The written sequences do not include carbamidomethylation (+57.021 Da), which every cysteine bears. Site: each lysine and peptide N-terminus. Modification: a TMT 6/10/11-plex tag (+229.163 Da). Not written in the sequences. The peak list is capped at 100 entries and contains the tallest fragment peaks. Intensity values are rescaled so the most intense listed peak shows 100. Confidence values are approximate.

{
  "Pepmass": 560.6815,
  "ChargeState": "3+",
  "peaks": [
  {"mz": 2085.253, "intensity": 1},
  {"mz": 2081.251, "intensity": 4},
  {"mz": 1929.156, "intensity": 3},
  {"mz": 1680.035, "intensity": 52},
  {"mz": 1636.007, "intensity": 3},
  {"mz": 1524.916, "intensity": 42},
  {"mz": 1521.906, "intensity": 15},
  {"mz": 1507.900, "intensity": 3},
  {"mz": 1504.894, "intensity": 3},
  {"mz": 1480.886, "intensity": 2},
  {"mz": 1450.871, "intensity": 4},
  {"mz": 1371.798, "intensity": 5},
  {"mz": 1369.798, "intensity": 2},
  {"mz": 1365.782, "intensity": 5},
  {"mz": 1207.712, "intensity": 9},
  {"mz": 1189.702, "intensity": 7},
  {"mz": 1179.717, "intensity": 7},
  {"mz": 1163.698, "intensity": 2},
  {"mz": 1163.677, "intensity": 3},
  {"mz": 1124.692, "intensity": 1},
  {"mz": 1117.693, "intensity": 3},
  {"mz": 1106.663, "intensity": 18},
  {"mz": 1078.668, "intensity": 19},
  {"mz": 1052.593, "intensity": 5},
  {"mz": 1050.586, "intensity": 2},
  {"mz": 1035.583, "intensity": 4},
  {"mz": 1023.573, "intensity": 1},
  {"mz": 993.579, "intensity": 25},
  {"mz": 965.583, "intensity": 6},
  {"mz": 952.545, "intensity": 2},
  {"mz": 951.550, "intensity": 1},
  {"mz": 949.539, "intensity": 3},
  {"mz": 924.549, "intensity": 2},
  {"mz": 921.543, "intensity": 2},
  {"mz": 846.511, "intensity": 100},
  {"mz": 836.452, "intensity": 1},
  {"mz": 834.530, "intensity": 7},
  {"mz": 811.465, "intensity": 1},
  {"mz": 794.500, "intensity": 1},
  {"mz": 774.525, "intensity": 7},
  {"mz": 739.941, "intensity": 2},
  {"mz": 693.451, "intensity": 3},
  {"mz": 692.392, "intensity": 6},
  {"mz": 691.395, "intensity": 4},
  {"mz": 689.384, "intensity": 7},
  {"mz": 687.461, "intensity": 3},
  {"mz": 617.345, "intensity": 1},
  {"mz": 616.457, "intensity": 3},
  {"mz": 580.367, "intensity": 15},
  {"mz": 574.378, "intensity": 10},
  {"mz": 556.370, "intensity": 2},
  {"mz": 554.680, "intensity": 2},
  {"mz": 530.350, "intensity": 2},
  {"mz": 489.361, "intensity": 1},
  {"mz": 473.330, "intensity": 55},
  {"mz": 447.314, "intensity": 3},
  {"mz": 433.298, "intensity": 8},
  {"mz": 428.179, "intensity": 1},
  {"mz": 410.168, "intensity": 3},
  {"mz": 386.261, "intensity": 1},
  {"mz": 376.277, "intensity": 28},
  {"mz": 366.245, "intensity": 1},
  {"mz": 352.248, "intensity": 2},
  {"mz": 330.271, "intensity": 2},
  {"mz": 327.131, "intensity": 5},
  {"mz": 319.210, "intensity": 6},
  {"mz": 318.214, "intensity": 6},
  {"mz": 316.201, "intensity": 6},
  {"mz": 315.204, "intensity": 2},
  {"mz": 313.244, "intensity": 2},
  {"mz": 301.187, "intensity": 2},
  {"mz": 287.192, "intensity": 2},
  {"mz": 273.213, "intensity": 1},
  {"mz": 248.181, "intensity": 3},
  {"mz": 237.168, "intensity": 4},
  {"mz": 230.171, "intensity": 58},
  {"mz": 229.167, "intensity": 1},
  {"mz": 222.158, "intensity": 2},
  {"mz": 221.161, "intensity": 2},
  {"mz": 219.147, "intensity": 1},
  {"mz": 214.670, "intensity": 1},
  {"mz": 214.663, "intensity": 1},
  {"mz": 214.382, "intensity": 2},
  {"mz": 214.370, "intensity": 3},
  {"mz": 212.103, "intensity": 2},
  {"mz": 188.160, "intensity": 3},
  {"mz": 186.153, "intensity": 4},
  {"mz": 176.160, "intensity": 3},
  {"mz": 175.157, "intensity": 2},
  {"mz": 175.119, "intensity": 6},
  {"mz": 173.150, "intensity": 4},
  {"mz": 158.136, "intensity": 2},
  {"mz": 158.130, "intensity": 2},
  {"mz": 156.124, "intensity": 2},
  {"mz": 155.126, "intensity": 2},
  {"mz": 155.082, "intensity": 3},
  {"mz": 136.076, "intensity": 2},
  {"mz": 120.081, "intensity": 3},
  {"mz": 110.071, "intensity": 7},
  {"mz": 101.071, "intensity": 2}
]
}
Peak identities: 120.081 imm(F); 230.171 tag ion; 237.168 y2²⁺; 287.192 b1; 366.245 b3²⁺; 376.277 y1; 473.330 y2; 554.680 p-H2O³⁺; 556.370 y3-H2O; 574.378 y3; 616.457 a2; 687.461 y4; 834.530 y5; 846.511 b4; 965.583 a5; 993.579 b5; 1078.668 a6; 1106.663 b6; 1179.717 a7; 1189.702 b7-H2O; 1207.712 b7; 1680.035 p
What it could be:
1. GKSDFLTPK (0.99)
Mods: only the fixed ones
Formula: C69[13C]12H133N14[15N]3O20
Matched intensity: 59%
Cleavages seen: 7 of 8
Protein: DNA/RNA-binding protein KIN17 (KIN, O60870)
Location: 2-10
Organism: Homo sapiens

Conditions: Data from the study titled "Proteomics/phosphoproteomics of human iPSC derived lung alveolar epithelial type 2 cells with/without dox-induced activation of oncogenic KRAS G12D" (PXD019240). Taxon: Homo sapiens. Experimental condition: strain: iPSC line with NKX2-1 GFP and SFTPC tdTomato reporters; material: iPSC-derived alveolar epithelial type 2 cells; genotype: doxycycline-inducible KRAS G12D in AAVS1; extract: whole proteome; tmt mix: doxycycline vs vehicle. Protein digestion was performed with trypsin. Spectrometer: Q Exactive HF-X. Multiply charged fragments may be listed at their singly charged m/z, since the data were charge-deconvoluted.